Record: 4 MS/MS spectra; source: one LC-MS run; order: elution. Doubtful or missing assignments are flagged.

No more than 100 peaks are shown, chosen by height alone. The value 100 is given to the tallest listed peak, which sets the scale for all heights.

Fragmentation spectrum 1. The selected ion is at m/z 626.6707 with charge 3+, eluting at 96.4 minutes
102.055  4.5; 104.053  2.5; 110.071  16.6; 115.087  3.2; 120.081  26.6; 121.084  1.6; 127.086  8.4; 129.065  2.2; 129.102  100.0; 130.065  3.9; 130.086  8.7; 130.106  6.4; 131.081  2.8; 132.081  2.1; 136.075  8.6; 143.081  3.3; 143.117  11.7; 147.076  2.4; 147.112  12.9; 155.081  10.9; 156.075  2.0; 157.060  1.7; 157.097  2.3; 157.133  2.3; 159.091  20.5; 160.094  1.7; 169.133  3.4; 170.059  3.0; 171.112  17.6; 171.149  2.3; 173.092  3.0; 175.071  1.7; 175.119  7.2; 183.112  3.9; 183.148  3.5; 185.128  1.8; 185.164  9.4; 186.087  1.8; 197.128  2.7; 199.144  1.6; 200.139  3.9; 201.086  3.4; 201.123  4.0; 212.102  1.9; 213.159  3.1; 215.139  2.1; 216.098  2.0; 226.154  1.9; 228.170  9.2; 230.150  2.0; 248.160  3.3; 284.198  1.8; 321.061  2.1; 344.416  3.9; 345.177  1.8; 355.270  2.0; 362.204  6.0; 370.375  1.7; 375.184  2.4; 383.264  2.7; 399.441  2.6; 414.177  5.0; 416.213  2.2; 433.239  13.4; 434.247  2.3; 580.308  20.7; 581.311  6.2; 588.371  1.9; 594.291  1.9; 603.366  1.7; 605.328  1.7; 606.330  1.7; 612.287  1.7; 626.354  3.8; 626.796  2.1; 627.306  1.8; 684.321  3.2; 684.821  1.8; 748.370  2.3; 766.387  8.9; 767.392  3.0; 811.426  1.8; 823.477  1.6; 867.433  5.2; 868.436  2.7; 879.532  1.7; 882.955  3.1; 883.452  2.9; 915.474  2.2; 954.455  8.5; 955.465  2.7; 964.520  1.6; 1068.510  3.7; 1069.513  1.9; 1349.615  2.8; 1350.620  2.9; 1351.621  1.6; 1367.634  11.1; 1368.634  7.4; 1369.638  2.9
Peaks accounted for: y1 +K = 147.112; y2 +T = 248.160; y3 +N = 362.204; y4 +A = 433.239; y5 +F = 580.308; y6 +W = 766.387; y7 +T = 867.433; y9 +NS = 1068.510; y11 +PW[Oxidation] = 1367.634; y11(2+) = 684.321; y12(2+) +K = 748.370; y15(2+) +GIV = 882.955; b2 +LG = 171.112; b3 +I = 284.198; b4 +V = 383.264; y1-H2O = 129.102; y1-NH3 = 130.086; y2-H2O = 230.150; y3-NH3 = 345.177; y3-NH3(2+) = 173.092; y4-NH3 = 416.213; y6-NH3(2+) = 375.184; y11-H2O = 1349.615; y11-NH3 = 1350.620; a2 = 143.117; a4 = 355.270; int(IV-CO) = 185.164; int(AN) = 186.087; int(IV) = 213.159; int(NT) = 216.098; int(KP) = 226.154; int(VK) = 228.170; int(PW[Oxidation]N) = 414.177; Imm-F = 120.081; Imm-W = 159.091; Imm-F 13C = 121.084; y1-H2O 13C = 130.106; Imm-W 13C = 160.094; y5 13C = 581.311; y11(2+) 13C = 684.821; y6 13C = 767.392; y7 13C = 868.436; y15(2+) 13C = 883.452; y9 13C = 1069.513; y11-NH3 13C = 1351.621; y11 13C = 1368.634; y11 13C2 = 1369.638
Sequence: LGIVKPW[Oxidation]NSTWFANTK
Probability: 65%
Other contenders: LGIVKP[Oxidation]WNSTWFANTK (10%); anything else (25%)
These differ only in where the modification sits.

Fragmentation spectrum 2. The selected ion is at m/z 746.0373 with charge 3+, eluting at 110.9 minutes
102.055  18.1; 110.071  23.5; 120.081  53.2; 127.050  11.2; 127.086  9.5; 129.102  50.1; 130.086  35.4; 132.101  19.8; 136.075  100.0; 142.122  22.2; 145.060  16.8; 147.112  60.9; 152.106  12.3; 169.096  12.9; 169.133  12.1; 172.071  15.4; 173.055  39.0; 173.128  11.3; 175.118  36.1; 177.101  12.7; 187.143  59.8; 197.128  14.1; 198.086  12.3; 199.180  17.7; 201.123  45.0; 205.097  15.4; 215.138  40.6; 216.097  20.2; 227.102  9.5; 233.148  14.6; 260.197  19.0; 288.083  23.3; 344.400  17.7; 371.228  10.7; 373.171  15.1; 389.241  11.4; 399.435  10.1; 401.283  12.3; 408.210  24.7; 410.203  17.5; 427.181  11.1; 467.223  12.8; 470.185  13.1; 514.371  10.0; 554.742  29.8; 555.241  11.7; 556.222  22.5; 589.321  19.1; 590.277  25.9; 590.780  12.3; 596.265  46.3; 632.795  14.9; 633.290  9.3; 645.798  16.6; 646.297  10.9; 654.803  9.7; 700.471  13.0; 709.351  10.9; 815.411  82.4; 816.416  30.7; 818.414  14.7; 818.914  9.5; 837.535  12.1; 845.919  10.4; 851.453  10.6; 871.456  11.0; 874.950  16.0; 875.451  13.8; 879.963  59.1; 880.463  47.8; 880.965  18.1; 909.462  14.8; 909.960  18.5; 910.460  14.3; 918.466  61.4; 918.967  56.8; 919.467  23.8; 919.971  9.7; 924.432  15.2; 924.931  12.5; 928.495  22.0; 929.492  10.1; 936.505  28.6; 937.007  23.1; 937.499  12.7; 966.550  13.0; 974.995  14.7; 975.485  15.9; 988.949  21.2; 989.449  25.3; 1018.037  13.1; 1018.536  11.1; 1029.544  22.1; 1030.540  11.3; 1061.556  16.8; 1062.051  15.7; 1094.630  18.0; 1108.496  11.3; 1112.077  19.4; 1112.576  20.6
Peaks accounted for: y1 +K = 147.112; y2 +L = 260.197; y3 +E = 389.241; y5 +AE = 589.321; y7 +PE = 815.411; y7(2+) = 408.210; y8 +L = 928.495; y9 +T = 1029.544; y14(2+) = 818.414; y15(2+) +I = 874.950; y16(2+) +S = 918.466; y17(2+) +I = 974.995; b2 +DG = 173.055; b3 +D = 288.083; b10 = 1108.496; y1-H2O = 129.102; y1-NH3 = 130.086; y3-H2O = 371.228; y16-H2O(2+) = 909.462; y16-NH3(2+) = 909.960; b5-H2O = 470.185; a2 = 145.060; int(GDIS) = 373.171; int(PEAE) = 427.181; int(PEAEE) = 556.222; Imm-E = 102.055; y7 13C = 816.416; y14(2+) 13C = 818.914; y15(2+) 13C = 875.451; y16-NH3(2+) 13C = 910.460; y16(2+) 13C = 918.967; y16(2+) 13C2 = 919.467; y16(2+) 13C3 = 919.971; y8 13C = 929.492; y9 13C = 1030.540
Sequence: DGDISILELNVTLPEAEELK plus a calcium ion in place of two protons (+37.947 Da), site not determined
Probability: 90%
Other contenders: n/a

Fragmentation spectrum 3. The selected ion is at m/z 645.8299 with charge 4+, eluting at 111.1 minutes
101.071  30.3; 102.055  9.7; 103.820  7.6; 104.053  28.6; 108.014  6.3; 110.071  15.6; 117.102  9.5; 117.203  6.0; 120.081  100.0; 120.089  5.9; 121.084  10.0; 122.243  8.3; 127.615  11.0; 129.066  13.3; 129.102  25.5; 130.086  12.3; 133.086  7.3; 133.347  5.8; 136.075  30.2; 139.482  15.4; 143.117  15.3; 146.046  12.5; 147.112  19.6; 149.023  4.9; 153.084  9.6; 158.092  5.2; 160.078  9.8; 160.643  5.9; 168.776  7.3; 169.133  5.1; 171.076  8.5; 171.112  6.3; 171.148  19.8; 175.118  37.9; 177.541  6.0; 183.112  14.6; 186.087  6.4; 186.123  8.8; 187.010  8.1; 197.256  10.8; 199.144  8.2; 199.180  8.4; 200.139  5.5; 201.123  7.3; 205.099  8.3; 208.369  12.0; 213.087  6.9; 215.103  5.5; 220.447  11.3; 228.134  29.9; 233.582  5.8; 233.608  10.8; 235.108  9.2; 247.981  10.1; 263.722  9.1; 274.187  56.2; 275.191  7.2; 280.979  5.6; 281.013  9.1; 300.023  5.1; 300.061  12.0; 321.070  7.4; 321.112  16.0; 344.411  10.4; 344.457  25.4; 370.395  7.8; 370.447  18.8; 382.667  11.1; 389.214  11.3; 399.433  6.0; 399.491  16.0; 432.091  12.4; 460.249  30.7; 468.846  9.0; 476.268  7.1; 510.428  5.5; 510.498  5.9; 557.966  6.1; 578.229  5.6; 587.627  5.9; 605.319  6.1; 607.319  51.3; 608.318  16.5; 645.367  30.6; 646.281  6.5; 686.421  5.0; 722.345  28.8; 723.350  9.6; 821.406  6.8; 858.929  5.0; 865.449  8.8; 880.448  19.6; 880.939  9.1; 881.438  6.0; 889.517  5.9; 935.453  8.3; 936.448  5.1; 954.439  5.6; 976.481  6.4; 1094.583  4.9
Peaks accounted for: y1 +R = 175.118; y2 +V = 274.187; y3 +D = 389.214; y4 +A = 460.249; y5 +F = 607.319; y6 +D = 722.345; y7 +V = 821.406; y8 +N = 935.453; b2 +GA = 129.066; b3 +V = 228.134; b17(2+) = 880.448; y1-NH3 = 158.092; a2 = 101.071; a3 = 200.139; Imm-M = 104.053; Imm-F = 120.081; Imm-F 13C = 121.084; y2 13C = 275.191; y5 13C = 608.318; y6 13C = 723.350; y8 13C = 936.448
Sequence: GAVQGIAELITRPGLMNVDFADVR plus a calcium ion in place of two protons (+37.947 Da), site not determined
Probability: 40%
Other contenders: anything else (60%)

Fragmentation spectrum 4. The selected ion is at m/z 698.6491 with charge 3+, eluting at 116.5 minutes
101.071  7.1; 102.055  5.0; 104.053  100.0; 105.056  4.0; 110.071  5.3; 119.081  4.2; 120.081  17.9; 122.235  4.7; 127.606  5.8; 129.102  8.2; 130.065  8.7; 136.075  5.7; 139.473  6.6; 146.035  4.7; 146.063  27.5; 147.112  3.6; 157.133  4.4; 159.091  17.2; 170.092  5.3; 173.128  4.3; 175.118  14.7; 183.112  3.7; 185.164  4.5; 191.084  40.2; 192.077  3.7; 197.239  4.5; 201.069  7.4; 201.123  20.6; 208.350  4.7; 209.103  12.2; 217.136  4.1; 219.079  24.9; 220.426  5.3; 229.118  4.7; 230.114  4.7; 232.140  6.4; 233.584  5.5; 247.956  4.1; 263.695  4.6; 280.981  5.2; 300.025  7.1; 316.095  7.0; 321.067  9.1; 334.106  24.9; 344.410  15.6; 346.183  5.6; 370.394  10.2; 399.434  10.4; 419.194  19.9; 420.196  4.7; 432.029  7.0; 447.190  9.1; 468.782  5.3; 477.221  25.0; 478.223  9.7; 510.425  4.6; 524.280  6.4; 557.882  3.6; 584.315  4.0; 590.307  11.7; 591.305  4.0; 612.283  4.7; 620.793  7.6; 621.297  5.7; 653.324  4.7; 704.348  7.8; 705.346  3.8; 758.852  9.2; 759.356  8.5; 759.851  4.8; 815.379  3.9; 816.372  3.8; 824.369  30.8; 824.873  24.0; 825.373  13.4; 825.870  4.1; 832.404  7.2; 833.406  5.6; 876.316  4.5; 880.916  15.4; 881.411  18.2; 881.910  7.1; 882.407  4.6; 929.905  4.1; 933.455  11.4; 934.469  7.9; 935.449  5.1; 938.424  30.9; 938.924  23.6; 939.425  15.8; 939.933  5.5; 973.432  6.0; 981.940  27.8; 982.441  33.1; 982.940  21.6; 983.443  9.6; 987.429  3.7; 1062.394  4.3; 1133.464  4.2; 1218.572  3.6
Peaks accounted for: y1 +R = 175.118; y2 +G = 232.140; y3 +N = 346.183; y4 +M = 477.221; y5 +I = 590.307; y6 +N = 704.348; y7 +Q = 832.404; y8 +T = 933.455; y12(2+) = 758.852; y13(2+) +M = 824.369; y14(2+) +I = 880.916; y15(2+) +D = 938.424; y16(2+) +S = 981.940; b2 +MS = 219.079; b3 +D = 334.106; b4 +I = 447.190; b7 +MFE[Cation:Na] = 876.316; b8 +W = 1062.394; y7-NH3 = 815.379; y15-NH3(2+) = 929.905; y16-NH3(2+) = 973.432; b2-H2O = 201.069; b3-H2O = 316.095; a2 = 191.084; a4 = 419.194; int(VT-CO) = 173.128; int(VT-H2O) = 183.112; int(VT) = 201.123; int(DI) = 229.118; int(TQ) = 230.114; Imm-Q = 101.071; Imm-M = 104.053; Imm-F = 120.081; Imm-W = 159.091; Imm-M 13C = 105.056; a4 13C = 420.196; y4 13C = 478.223; y5 13C = 591.305; y6 13C = 705.346; y12(2+) 13C = 759.356; y12(2+) 13C2 = 759.851; y13(2+) 13C = 824.873; y13(2+) 13C2 = 825.373; y13(2+) 13C3 = 825.870; y7 13C = 833.406; y14(2+) 13C = 881.411; y14(2+) 13C2 = 881.910; y14(2+) 13C3 = 882.407; y15(2+) 13C = 938.924; y15(2+) 13C2 = 939.425; y15(2+) 13C3 = 939.933; y16(2+) 13C = 982.441; y16(2+) 13C2 = 982.940; y16(2+) 13C3 = 983.443
Sequence: MSDIMFEWVTQNIMNGR, carrying a sodium ion in place of a proton (+21.982 Da) at an undetermined site
Probability: 90%
Other contenders: n/a

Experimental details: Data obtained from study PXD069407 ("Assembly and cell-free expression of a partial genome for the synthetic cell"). A multicistronic plasmid carrying several genes relevant to a synthetic cell, forming a partial minimal genome, was expressed in the recombinant PURE cell-free system. Recorded for this sample: material: cell-free expression reaction (PURE system); time: 16 h at 37 °C; extract: tryptic digest. The peptides result from digestion with trypsin. MS used: Q Exactive.